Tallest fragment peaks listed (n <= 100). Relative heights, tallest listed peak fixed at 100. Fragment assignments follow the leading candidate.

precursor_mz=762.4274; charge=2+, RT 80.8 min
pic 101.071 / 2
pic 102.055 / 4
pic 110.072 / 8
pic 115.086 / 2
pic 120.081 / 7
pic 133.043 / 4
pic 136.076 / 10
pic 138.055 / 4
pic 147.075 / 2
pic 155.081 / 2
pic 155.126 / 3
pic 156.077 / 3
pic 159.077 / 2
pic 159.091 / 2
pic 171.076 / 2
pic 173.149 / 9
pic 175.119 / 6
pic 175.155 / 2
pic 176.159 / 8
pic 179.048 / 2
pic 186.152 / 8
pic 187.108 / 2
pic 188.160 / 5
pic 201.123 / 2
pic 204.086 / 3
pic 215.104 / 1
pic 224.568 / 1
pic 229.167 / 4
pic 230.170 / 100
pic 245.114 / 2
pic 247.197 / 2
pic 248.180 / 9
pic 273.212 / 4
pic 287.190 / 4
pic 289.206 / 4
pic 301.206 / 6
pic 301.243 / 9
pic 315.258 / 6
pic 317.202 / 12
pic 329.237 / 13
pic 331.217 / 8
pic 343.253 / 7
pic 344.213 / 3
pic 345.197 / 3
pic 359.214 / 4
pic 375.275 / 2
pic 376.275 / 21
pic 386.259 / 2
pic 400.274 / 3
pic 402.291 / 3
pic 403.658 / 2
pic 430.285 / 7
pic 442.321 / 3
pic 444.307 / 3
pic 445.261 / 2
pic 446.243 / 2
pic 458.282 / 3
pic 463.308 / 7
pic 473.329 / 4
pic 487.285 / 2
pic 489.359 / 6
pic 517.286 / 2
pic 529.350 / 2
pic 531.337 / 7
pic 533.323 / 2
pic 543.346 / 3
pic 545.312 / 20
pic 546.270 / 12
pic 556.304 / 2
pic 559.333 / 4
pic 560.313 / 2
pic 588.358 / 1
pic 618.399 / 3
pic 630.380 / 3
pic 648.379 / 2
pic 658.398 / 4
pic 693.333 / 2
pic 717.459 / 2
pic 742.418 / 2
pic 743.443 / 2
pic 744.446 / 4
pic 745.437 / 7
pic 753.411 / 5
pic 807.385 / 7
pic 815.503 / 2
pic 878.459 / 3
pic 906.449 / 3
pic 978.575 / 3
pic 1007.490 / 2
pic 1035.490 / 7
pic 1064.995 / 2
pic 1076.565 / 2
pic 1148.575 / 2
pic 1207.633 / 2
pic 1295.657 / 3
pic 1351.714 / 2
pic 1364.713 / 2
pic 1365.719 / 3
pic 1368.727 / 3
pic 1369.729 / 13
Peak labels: {"immonium E": 102.055, "immonium F": 120.081, "intact tag": 230.170, "a1": 289.206, "b1": 317.202, "y1": 376.275, "y2": 489.359, "b4": 546.270, "y3": 618.399, "b5": 693.333, "precursor-H2O^2": 753.411, "b6": 807.385, "a7": 878.459, "b7": 906.449, "y6": 978.575, "a8": 1007.490, "b8": 1035.490, "b9": 1148.575}
Best candidate: [TMT6plex]-SGGDFNVEIK[TMT6plex]
Posterior probability: 99%
Competing matches: n/a
PTMs: a TMT 6/10/11-plex tag on the N-terminus and a TMT 6/10/11-plex tag on K10
Molecular formula: C62[13C]8H112N14[15N]2O21
Precursor error: +0.4 ppm
Matched intensity: 39%
Cleavages seen: 7 of 9
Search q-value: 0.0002
Species: Equus caballus
Measured neutral mass: 1522.840 Da
Termini: one end was not made by the enzyme

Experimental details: organism=Equus caballus. Protein digestion was performed with trypsin. The spectra were recorded on Q Exactive Plus.